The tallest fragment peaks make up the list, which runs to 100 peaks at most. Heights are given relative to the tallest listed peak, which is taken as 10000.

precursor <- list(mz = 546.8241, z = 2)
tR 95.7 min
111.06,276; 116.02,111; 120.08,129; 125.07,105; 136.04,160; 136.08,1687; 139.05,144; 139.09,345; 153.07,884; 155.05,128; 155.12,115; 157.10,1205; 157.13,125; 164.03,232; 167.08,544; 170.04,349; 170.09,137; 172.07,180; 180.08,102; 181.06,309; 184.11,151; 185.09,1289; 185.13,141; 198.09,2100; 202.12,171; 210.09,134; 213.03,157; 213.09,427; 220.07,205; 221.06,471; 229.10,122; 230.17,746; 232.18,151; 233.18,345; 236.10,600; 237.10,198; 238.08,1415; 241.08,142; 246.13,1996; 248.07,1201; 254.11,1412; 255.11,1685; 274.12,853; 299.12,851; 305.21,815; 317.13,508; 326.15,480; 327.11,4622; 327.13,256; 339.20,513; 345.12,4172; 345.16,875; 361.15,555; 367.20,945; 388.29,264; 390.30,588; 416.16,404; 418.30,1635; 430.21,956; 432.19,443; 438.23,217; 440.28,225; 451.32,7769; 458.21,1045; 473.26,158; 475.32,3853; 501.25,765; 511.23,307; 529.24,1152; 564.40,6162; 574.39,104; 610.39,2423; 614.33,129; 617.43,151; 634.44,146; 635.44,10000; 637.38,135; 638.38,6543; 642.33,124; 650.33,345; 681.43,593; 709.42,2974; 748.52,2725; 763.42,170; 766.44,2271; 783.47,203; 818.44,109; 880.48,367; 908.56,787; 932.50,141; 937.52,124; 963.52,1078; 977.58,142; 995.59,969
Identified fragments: {"220.07": "a2+", "248.07": "b2+", "305.21": "intact tag", "361.15": "b3+", "432.19": "b4+", "451.32": "y1+", "501.25": "a5+", "511.23": "b5-H2O+", "529.24": "b5+", "564.40": "y2+", "614.33": "a6+", "642.33": "b6+"}
Best match: C[Carbamidomethyl]SLAPLK[TMTpro]
Conf.: low
Runners-up: C[Carbamidomethyl]SLAPIK[TMTpro], low
Mass alone cannot separate the I and L versions.
Neutral mass: 1091.634 Da

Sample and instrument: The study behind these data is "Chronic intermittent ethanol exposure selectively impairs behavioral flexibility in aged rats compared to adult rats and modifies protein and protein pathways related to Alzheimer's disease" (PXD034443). The specimen is from Rattus norvegicus. The sample: material: hippocampus; time: young adult (8 weeks old at start); tmt mix: ethanol gavage and water gavage rats; fraction: 15. Digestion protease: trypsin. Data were collected on Q Exactive HF.